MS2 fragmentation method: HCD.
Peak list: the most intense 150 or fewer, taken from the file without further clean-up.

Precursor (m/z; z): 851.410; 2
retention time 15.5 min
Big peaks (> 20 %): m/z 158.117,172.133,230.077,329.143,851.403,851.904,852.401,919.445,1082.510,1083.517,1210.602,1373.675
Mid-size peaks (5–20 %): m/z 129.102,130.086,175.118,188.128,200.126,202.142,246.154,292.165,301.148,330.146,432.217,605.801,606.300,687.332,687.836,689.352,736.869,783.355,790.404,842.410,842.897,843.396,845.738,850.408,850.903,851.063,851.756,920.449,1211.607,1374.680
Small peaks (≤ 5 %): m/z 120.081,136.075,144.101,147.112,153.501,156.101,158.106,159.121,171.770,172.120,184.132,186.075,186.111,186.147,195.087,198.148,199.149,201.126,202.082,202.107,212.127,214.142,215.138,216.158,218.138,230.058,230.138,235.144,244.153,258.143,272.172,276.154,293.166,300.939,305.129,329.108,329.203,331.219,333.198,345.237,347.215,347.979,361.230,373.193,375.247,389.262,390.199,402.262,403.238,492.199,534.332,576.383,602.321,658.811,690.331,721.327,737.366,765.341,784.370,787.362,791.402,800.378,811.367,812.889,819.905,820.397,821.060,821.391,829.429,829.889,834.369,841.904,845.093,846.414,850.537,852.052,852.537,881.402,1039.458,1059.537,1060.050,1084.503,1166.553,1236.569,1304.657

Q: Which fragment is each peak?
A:
175.118  y(1)
246.154  y(2)
432.217  y(4)
602.321  y(6)
689.352  y(7)
790.404  y(8)
919.445  y(9)
1082.510  y(10)
1210.602  y(11)
605.801  y(11)++
1373.675  y(12)
687.332  y(12)++
736.869  y(13)++
230.077  b(2)
329.143  b(3)
492.199  b(4)
783.355  b(6)
765.341  b(6)-H2O
202.082  a(2)
301.148  a(3)
842.410  precursor-H2O++
842.897  precursor-NH3++
851.403  precursor++
258.143  SGI internal
292.165  YK internal
136.075  immonium Y
293.166  YK internal isotope
330.146  b(3) isotope
606.300  y(11)++ isotope
687.836  y(12)++ isotope
737.366  y(13)++ isotope
791.402  y(8) isotope
843.396  precursor-NH3++ isotope
851.904  precursor++ isotope
852.401  precursor++ 2nd isotope
920.449  y(9) isotope
1083.517  y(10) isotope
1211.607  y(11) isotope
1374.680  y(12) isotope

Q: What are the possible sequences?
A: NDVYKYETSGIGEAR
ID confidence: 99%

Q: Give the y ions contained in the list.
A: y1, y2, y4, y6, y7, y8, y9, y10, y11, y12 and y13.

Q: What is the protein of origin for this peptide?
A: Syntaxin-binding protein 1 (STXBP1, P61764), residues 261 to 275.

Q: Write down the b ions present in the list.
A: b2, b3, b4 and b6.

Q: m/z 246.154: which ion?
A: You are looking at y(2) at m/z 246.154, which corresponds to the last 2 residues (AR), charge 1+.